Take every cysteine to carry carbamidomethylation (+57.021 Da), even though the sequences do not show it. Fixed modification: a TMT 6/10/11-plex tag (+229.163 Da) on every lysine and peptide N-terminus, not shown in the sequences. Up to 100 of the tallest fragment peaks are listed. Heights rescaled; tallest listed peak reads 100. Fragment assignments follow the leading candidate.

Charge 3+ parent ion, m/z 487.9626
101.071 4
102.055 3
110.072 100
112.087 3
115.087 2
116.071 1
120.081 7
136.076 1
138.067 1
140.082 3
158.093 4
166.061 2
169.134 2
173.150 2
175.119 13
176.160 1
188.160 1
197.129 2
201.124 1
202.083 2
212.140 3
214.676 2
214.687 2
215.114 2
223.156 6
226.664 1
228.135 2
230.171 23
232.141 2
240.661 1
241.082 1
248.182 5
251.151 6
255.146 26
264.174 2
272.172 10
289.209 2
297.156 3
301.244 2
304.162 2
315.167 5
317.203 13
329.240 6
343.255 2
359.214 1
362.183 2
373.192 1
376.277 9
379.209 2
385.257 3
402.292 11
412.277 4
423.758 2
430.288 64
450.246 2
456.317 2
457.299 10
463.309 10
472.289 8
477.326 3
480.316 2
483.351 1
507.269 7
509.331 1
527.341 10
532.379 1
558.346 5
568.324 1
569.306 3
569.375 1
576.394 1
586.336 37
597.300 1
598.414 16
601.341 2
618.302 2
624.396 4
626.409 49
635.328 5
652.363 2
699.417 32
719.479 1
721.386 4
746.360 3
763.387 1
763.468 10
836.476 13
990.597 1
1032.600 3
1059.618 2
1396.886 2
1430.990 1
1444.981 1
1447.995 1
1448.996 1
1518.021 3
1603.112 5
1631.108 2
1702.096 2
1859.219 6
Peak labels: 110.072 (Imm-H) | 112.087 (Imm-R-NH3) | 158.093 (y1-NH3) | 169.134 (int(PV-CO)) | 175.119 (y1) | 197.129 (int(PV)) | 201.124 (int(SL)) | 202.083 (int(NS)) | 223.156 (int(HL-CO)) | 228.135 (y4-NH3++) | 230.171 (cleaved tag) | 251.151 (int(HL)) | 255.146 (y2-NH3) | 272.172 (y2) | 289.209 (a1) | 297.156 (int(LNS-H2O)) | 315.167 (int(LNS)) | 317.203 (b1) | 385.257 (y3) | 402.292 (a2) | 412.277 (b2-H2O) | 430.288 (b2) | 472.289 (y4) | 509.331 (b3-H2O) | 527.341 (b3) | 568.324 (y5-H2O) | 569.306 (y5-NH3) | 586.336 (y5) | 598.414 (a4) | 626.409 (b4) | 699.417 (y6) | 763.468 (b5) | 836.476 (y7) | 990.597 (b7) | 1032.600 (y9) | 1059.618 (b8-H2O)
Proposed peptide: SIPVHLNSLPR (almost certain, 99%)
Modified residues: only the fixed ones
Precursor mass error: -0.5 ppm
Bonds covered: 10 of 10
Protein: Lysine-specific demethylase 5B (KDM5B, Q9UGL1)
Protein positions: 1048-1058
Neutral mass: 1460.866 Da

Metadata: The sample comes from Homo sapiens. The sample: strain: iPSC line with NKX2-1 GFP and SFTPC tdTomato reporters; material: iPSC-derived alveolar epithelial type 2 cells; genotype: doxycycline-inducible KRAS G12D in AAVS1; extract: whole proteome; tmt mix: doxycycline vs vehicle. Proteolytic enzyme: trypsin. The instrument was Q Exactive HF-X. The software merged each recognised isotope cluster into one peak at charge 1.